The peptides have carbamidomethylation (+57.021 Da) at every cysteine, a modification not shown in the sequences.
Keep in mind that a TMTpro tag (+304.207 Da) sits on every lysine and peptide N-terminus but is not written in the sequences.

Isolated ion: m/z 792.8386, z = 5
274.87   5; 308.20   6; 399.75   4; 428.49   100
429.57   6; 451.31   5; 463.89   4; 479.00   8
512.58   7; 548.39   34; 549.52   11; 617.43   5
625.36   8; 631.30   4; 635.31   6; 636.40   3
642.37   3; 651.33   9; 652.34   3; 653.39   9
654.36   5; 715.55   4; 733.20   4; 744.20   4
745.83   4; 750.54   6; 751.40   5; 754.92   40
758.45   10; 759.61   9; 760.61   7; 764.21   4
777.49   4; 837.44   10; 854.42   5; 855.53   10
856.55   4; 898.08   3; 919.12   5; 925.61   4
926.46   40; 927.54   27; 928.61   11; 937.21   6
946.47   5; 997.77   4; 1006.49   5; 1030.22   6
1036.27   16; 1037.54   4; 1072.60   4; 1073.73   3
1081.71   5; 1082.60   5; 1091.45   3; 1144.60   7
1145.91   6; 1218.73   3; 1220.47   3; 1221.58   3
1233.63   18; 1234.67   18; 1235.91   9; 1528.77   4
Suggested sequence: AFQFQPPLPPGTPPPLPQGTPPPLFT(ph)PPLPK
How sure: tentative
Other contenders: AFQFQPPLPPGT(ph)PPPLPQGTPPPLFTPPLPK [doubtful]; AFQFQPPLPPGTPPPLPQGT(ph)PPPLFTPPLPK [doubtful]
Localization is not certain.
From protein: Zinc finger CCHC domain-containing protein 8 (Zcchc8, Q9CYA6) | Taxon: Mus musculus | Measured neutral mass: 3959.157 Da
Ions assigned under the best match:
  428.49 y_5^2+
  451.31 y_1
  548.39 y_2
  549.52 y_2 M+1
  651.33 b_3
  652.34 b_3 M+1
  758.45 y_4
  837.44 y_5-H2O
  855.53 y_5
  856.55 y_5 M+1
  926.46 b_5
  927.54 b_5 M+1
  937.21 y_15-H3PO4^2+
  1006.49 b_6-NH3
  1233.63 b_8

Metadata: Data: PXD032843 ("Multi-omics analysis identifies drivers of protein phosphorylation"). Material from Mus musculus was analysed. Conditions of this sample: strain: Collaborative Cross strains (mixed in multiplex); material: kidney; treatment: fasted 6 hours; extract: Fe-NTA phosphopeptide enrichment; multiplexed samples: male and female mice of 58 Collaborative Cross strains plus pooled reference. Cleavage enzyme: trypsin. Fragmentation used: CID. Expect fragment mass errors of up to 0.5 m/z.